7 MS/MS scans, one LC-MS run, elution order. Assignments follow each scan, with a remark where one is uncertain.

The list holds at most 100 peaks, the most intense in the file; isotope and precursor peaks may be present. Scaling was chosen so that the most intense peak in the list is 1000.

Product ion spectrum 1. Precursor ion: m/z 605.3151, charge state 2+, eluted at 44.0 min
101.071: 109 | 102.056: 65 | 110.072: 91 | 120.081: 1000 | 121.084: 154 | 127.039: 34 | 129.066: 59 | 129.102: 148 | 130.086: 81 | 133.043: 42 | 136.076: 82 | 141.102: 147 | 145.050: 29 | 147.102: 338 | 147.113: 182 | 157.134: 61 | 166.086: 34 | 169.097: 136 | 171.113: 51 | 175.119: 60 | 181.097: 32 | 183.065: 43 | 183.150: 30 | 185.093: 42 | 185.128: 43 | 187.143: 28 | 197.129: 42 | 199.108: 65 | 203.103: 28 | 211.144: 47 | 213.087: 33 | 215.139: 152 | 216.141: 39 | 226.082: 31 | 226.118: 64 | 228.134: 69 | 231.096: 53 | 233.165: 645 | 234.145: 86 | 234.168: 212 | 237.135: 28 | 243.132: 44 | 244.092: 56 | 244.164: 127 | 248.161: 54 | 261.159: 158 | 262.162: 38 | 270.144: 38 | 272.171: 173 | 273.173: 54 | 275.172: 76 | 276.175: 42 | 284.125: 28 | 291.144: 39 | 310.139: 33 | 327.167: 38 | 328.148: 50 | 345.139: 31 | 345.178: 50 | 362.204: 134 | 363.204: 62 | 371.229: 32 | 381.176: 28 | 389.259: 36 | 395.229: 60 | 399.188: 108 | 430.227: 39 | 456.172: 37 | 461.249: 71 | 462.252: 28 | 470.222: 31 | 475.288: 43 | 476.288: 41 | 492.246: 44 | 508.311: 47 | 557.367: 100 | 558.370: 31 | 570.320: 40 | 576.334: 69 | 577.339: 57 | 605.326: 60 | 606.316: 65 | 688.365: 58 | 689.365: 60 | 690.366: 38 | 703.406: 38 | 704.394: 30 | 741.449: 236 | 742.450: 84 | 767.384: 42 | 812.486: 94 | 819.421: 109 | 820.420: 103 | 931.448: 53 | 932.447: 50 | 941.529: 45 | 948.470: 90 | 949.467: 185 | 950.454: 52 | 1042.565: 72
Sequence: FLENETLNTK via the M+1 peak (confident)
Molecular formula: C53H85N13O19
Matched intensity: 43%
Fragment assignments:
m/z 147.113: y1
m/z 248.161: y2
m/z 362.204: y3
m/z 475.288: y4
m/z 576.334: y5
m/z 819.421: y7
m/z 948.470: y8
m/z 261.159: b2
m/z 129.102: y1-H2O
m/z 130.086: y1-NH3
m/z 345.178: y3-NH3
m/z 233.165: a2
m/z 345.139: int. NET
m/z 430.227: int. TLNT
m/z 102.056: imm(E)
m/z 120.081: imm(F)
m/z 121.084: imm(F) isotope
m/z 234.168: a2 isotope
m/z 262.162: b2 isotope
m/z 363.204: y3 isotope
m/z 577.339: y5 isotope
m/z 820.420: y7 isotope
m/z 949.467: y8 isotope

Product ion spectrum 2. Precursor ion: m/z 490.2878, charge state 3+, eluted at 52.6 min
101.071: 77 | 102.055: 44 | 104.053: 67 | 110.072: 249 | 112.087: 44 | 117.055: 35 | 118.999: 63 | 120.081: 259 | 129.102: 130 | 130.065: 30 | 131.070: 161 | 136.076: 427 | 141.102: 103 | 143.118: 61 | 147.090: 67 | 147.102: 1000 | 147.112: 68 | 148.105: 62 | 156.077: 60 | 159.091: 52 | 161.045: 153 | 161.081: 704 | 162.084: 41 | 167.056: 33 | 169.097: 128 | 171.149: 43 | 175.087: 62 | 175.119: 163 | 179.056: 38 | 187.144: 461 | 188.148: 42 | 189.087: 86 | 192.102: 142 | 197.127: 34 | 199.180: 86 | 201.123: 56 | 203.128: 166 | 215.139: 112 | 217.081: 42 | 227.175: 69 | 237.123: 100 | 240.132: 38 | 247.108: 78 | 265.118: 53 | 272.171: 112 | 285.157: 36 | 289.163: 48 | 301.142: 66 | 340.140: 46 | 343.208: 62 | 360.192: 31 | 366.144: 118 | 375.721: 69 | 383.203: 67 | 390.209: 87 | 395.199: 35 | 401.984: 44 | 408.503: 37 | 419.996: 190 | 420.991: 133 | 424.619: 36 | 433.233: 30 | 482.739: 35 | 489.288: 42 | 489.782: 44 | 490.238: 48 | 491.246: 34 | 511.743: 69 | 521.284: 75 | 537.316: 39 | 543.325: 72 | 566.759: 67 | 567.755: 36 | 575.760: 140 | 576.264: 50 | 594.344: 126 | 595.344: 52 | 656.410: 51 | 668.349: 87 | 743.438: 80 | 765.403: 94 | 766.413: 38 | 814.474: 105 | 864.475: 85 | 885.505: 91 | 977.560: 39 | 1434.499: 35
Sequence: YTLLLNGVGHKPR via the M+1 peak (fairly confident)
Molecular formula: C67H110N20O17
Matched intensity: 19%
From protein: Uncharacterized protein (CHLRE_01g025400v5, A0A2K3E6E5)
Taxon: Chlamydomonas reinhardtii
Fragment assignments:
m/z 175.119: y1
m/z 272.171: y2
m/z 537.316: y4
m/z 594.344: y5
m/z 375.721: y7 2+
m/z 864.475: y8
m/z 977.560: y9
m/z 265.118: b2
m/z 289.163: y5-NH3 2+
m/z 247.108: b2-H2O
m/z 360.192: b3-H2O
m/z 237.123: a2
m/z 110.072: imm(H)
m/z 112.087: imm(R-NH3)
m/z 136.076: imm(Y)
m/z 595.344: y5 isotope

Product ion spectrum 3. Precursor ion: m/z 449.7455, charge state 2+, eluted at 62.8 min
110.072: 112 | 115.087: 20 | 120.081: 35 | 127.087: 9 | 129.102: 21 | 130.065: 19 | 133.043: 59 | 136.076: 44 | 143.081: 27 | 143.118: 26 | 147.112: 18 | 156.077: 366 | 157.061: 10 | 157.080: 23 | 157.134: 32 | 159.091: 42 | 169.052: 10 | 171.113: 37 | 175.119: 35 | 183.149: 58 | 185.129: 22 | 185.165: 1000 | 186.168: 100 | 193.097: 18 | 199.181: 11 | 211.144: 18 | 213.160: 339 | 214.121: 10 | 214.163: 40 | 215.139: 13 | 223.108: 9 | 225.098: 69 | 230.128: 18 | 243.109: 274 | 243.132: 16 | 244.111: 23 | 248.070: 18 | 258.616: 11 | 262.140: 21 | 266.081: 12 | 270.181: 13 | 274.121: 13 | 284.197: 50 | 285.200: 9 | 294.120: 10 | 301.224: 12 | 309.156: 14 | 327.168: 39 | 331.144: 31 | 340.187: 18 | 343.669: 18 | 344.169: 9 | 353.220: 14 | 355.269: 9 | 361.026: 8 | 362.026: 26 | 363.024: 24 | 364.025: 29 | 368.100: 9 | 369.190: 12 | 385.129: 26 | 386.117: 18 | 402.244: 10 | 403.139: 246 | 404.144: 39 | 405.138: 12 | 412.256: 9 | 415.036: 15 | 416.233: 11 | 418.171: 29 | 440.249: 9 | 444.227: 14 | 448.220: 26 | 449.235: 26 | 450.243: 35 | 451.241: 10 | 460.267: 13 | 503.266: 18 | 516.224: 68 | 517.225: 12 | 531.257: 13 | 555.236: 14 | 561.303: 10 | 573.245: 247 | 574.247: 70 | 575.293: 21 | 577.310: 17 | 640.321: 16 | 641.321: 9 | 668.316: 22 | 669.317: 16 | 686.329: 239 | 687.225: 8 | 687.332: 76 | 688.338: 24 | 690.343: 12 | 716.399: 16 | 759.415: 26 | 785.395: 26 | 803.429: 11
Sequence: LVLGIC[+57.0215]SH (confident)
Molecular formula: C39H67N11O11S
Matched intensity: 76%
Fragment assignments:
m/z 156.077: y1
m/z 243.109: y2
m/z 403.139: y3
m/z 516.224: y4
m/z 258.616: y4 2+
m/z 573.245: y5
m/z 686.329: y6
m/z 343.669: y6 2+
m/z 785.395: y7
m/z 213.160: b2
m/z 225.098: y2-H2O
m/z 385.129: y3-H2O
m/z 555.236: y5-H2O
m/z 668.316: y6-H2O
m/z 185.165: a2
m/z 143.118: int. LG-CO
m/z 171.113: int. LG
m/z 248.070: int. C[+57.0215]S
m/z 270.181: int. VLG
m/z 274.121: int. IC[+57.0215]
m/z 284.197: int. LGI
m/z 331.144: int. GIC[+57.0215]
m/z 444.227: int. LGIC[+57.0215]
m/z 110.072: imm(H)
m/z 133.043: imm(C(cam))
m/z 157.080: y1 isotope
m/z 186.168: a2 isotope
m/z 214.163: b2 isotope
m/z 244.111: y2 isotope
m/z 285.200: int. LGI isotope
m/z 344.169: y6 2+ isotope
m/z 404.144: y3 isotope
m/z 517.225: y4 isotope
m/z 574.247: y5 isotope
m/z 669.317: y6-H2O isotope
m/z 687.332: y6 isotope
m/z 688.338: y6 2nd isotope

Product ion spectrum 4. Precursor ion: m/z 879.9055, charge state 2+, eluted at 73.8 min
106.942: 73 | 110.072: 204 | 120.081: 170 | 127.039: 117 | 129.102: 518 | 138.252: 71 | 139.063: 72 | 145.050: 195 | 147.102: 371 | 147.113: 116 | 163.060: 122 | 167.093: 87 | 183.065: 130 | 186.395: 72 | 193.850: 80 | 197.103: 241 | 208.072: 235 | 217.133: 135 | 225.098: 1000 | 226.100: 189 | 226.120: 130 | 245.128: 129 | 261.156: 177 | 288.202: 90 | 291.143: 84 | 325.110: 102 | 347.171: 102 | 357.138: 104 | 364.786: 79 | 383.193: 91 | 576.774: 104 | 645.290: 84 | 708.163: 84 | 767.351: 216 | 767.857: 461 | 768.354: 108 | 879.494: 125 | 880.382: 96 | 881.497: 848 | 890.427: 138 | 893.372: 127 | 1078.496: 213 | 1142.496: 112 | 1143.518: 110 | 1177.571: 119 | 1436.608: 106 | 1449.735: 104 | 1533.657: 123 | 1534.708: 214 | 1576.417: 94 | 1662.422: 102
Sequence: SHPFFHDWQSDLNK via the M+1 peak (leaning)
Fragment assignments:
m/z 147.113: y1
m/z 261.156: y2
m/z 890.427: y7
m/z 1142.496: y9
m/z 645.290: y10 2+
m/z 767.351: y12 2+
m/z 225.098: b2
m/z 129.102: y1-H2O
m/z 197.103: a2
m/z 110.072: imm(H)
m/z 120.081: imm(F)
m/z 226.100: b2 isotope
m/z 767.857: y12 2+ isotope
m/z 768.354: y12 2+ 2nd isotope

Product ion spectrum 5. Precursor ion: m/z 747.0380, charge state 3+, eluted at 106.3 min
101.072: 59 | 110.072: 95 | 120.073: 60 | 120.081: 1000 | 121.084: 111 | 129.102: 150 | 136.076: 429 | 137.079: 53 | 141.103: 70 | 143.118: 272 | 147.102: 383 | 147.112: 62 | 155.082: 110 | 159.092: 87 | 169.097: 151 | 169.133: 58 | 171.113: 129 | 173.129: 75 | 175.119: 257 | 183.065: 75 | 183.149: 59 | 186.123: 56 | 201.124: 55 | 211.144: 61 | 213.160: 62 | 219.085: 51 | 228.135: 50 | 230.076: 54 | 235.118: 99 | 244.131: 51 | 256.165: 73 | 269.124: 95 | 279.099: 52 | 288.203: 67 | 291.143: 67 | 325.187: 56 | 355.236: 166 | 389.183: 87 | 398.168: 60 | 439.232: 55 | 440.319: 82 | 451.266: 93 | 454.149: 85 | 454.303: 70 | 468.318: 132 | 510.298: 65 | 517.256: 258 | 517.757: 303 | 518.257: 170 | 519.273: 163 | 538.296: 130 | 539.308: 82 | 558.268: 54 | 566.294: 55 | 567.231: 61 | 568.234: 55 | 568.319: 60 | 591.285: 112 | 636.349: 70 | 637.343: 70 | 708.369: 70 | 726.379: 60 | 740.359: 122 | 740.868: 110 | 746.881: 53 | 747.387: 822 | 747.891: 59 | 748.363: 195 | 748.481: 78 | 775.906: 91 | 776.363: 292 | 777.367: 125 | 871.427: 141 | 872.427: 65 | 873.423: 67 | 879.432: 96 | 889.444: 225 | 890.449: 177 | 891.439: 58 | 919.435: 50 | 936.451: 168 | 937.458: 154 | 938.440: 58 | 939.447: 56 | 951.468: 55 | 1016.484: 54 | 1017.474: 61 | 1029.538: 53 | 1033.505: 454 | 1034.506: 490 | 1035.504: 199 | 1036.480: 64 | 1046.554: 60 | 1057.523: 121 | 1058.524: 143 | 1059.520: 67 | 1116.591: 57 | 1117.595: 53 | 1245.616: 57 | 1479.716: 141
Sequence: AVYDNPVPHEQVLPGGFQDR via the M+1 peak (fairly confident)
Molecular formula: C100H148N28O31
Matched intensity: 35%
From protein: Uncharacterized protein (CHLRE_12g555950v5, A0A2K3D5V4)
Taxon: Chlamydomonas reinhardtii
Fragment assignments:
m/z 175.119: y1
m/z 776.363: y7
m/z 889.444: y8
m/z 1116.591: y10
m/z 1245.616: y11
m/z 1479.716: y13
m/z 740.359: y13 2+
m/z 1034.506: y18 2+
m/z 171.113: b2
m/z 871.427: y8-H2O
m/z 143.118: a2
m/z 325.187: int. LPGG
m/z 591.285: int. PHEQV
m/z 101.072: imm(Q)
m/z 110.072: imm(H)
m/z 120.081: imm(F)
m/z 136.076: imm(Y)
m/z 121.084: imm(F) isotope
m/z 137.079: imm(Y) isotope
m/z 777.367: y7 isotope
m/z 872.427: y8-H2O isotope
m/z 890.449: y8 isotope
m/z 1117.595: y10 isotope

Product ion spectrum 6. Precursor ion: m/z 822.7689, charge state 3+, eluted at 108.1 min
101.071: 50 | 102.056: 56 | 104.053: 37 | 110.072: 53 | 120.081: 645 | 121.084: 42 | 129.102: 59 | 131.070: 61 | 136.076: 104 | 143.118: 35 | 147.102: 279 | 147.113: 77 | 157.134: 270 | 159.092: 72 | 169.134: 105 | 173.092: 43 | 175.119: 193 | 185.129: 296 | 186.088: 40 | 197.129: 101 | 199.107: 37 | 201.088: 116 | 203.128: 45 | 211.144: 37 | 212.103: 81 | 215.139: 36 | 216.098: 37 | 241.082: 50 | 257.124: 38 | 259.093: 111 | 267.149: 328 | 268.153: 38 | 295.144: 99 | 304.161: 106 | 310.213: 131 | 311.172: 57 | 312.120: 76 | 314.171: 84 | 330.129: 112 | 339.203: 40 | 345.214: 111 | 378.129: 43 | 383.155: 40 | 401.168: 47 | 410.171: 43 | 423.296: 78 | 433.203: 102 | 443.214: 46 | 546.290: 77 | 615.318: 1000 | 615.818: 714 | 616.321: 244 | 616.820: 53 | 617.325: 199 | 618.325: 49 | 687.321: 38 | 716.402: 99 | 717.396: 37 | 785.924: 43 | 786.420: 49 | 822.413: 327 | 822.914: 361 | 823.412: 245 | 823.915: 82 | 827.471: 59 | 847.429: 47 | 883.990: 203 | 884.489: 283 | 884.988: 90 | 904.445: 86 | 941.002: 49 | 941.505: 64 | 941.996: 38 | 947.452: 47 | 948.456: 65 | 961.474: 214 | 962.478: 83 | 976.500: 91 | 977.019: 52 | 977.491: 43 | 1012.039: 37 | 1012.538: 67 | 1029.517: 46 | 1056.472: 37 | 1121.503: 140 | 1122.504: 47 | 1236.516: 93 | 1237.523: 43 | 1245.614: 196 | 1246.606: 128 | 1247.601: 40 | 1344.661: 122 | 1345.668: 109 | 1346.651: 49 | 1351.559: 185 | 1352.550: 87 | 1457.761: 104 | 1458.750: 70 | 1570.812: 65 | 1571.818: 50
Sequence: LAEEAAN[+0.9840]PVLLVSESDRPGTAPTK (leaning); else LAEEAANPVLLVSESDRPGTAPTK via the M+1 peak (doubtful)
Fragment assignments under the best match:
m/z 147.113: y1
m/z 345.214: y3
m/z 827.471: y8
m/z 1245.614: y12
m/z 1457.761: y14
m/z 785.924: y15 2+
m/z 883.990: y17 2+
m/z 941.505: y18 2+
m/z 977.019: y19 2+
m/z 1012.538: y20 2+
m/z 185.129: b2
m/z 314.171: b3
m/z 443.214: b4
m/z 129.102: y1-H2O
m/z 157.134: a2
m/z 310.213: int. PVL
m/z 312.120: int. AEE-H2O
m/z 330.129: int. AEE
m/z 401.168: int. AEEA
m/z 423.296: int. PVLL
m/z 102.056: imm(E)
m/z 786.420: y15 2+ isotope
m/z 884.489: y17 2+ isotope
m/z 884.988: y17 2+ 2nd isotope
m/z 1246.606: y12 isotope
m/z 1247.601: y12 2nd isotope

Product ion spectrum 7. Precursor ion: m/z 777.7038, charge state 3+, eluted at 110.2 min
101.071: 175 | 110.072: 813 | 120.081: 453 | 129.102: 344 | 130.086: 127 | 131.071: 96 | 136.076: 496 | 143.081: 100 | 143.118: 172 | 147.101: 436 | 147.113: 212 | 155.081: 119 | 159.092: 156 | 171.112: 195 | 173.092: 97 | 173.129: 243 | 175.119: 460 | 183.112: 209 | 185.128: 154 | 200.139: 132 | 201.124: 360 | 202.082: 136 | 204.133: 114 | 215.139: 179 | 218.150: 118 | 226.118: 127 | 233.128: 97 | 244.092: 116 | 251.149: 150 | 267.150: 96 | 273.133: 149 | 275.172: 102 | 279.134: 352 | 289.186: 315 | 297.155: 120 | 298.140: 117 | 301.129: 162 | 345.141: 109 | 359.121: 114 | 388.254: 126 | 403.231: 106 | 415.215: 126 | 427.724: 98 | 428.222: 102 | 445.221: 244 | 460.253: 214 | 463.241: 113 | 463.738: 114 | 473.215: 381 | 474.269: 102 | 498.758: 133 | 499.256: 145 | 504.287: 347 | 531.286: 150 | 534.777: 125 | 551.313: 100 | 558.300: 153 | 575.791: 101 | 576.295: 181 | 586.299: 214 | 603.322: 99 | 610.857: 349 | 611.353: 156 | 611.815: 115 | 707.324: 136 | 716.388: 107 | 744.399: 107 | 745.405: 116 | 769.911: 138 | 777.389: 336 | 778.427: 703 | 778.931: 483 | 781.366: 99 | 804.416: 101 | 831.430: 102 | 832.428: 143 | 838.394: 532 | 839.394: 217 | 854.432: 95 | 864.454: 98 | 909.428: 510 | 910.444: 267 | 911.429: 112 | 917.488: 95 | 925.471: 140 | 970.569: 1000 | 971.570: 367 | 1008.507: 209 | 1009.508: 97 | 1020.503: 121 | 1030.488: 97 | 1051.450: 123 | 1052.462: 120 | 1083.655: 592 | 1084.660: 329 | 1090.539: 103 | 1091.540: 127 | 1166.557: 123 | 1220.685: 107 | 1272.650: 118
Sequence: VTVDYETQDLSAVAGDDYVAAK via the M+1 peak (leaning); else VTVDYETQ[+0.9840]DLSAVAGDDYVAAK (doubtful)
From protein: Calx-beta domain-containing protein (CHLRE_11g479600v5, A0A2K3D8M1)
Taxon: Chlamydomonas reinhardtii
Fragment assignments under the best match:
m/z 147.113: y1
m/z 218.150: y2
m/z 289.186: y3
m/z 388.254: y4
m/z 551.313: y5
m/z 781.366: y7
m/z 838.394: y8
m/z 909.428: y9
m/z 1008.507: y10
m/z 1166.557: y12
m/z 201.124: b2
m/z 415.215: b4
m/z 707.324: b6
m/z 1051.450: b9
m/z 129.102: y1-H2O
m/z 130.086: y1-NH3
m/z 200.139: y2-H2O
m/z 183.112: b2-H2O
m/z 173.129: a2
m/z 244.092: int. AGD
m/z 345.141: int. TQD
m/z 359.121: int. AGDD
m/z 101.071: imm(Q)
m/z 136.076: imm(Y)
m/z 839.394: y8 isotope
m/z 1009.508: y10 isotope
m/z 1052.462: b9 isotope

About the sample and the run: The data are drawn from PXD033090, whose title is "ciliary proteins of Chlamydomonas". This sample is of Chlamydomonas reinhardtii origin. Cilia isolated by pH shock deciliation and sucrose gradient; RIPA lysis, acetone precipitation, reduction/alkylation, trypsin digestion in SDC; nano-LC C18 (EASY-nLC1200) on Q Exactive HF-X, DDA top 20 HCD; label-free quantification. The proteins underwent trypsin digestion. Fragmentation type: HCD.